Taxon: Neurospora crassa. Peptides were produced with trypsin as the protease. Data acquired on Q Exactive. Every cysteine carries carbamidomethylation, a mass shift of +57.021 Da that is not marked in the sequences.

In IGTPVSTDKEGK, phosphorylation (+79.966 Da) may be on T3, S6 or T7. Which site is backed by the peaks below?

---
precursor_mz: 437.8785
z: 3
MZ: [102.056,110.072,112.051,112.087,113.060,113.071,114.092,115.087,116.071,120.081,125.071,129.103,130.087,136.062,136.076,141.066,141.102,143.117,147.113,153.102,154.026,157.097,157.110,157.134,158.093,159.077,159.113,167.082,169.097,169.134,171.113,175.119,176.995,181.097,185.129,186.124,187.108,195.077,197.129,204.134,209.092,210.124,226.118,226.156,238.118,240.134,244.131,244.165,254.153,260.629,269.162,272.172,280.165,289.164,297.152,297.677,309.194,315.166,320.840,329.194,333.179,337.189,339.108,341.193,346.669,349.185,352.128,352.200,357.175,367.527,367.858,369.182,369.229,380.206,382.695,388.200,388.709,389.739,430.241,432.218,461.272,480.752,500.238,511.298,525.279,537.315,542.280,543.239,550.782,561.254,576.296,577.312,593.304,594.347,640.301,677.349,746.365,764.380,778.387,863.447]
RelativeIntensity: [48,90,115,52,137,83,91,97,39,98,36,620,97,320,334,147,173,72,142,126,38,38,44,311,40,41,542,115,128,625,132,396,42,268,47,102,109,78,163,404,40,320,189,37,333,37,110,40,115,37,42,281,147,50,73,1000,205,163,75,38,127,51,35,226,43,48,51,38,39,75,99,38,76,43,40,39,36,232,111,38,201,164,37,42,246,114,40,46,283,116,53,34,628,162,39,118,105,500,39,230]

It is T3, and not S6, that fits y9++ at 480.752, y7 at 764.380 and y8 at 863.447. Modification at T3 explains y9++ at 480.752, y7 at 764.380 and y8 at 863.447; modification at T7 does not. The site of modification is T3; the peptide is IGT(+79.97)PVSTDKEGK.

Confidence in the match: high
Explained peaks:
y1-H2O: 129.103
y7: 764.380
y2: 204.134
y11-H3PO4++: 550.782
y8: 863.447
y4: 461.272
y9++: 480.752
y3-H2O: 315.166
y1: 147.113
b2: 171.113
y3: 333.179
b2-H2O: 153.102
y6: 677.349
b3-H3PO4: 254.153
y2-NH3: 187.108
y7-H2O: 746.365
y2-H2O: 186.124
y1-NH3: 130.087
y9+++: 320.840
a2: 143.117
y5: 576.296
b3: 352.128
E immonium: 102.056
y7++: 382.695
int(PVSTD): 500.238